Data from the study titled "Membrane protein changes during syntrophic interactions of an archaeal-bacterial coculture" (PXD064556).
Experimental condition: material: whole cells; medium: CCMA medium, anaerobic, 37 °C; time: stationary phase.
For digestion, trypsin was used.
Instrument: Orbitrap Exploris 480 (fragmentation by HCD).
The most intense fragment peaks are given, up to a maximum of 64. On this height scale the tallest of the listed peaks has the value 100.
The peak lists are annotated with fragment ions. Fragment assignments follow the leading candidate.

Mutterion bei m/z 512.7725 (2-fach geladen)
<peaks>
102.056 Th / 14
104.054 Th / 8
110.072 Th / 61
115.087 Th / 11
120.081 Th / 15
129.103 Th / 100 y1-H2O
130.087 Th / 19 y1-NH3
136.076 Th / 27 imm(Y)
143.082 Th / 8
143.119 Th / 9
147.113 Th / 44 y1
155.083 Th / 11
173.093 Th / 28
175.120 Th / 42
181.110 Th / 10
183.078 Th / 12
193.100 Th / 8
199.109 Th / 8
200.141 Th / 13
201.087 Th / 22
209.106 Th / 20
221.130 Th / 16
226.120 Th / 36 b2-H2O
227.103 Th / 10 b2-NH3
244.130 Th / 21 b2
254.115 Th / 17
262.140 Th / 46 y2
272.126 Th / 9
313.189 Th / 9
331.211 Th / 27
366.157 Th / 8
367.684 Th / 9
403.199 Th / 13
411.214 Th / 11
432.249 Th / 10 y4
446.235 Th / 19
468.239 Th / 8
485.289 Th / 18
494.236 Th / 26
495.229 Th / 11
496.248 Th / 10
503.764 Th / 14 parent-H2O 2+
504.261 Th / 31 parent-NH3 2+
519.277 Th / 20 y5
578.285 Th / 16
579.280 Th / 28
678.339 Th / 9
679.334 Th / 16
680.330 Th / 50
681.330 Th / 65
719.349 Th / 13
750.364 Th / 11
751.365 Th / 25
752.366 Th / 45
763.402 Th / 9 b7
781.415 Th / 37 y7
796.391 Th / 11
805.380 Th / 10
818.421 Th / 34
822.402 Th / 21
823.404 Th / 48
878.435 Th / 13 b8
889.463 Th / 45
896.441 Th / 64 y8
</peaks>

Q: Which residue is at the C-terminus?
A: Lysine, written K.

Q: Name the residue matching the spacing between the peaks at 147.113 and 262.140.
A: With a residue mass of 115.027, aspartate (D) matches the gap of 115.027.

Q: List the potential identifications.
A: KDVYSGLDK
Estimated confidence: 99%

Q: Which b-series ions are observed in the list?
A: b2, b7 and b8.

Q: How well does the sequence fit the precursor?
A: The theoretical m/z is 512.7691, which gives an error of +6.6 ppm.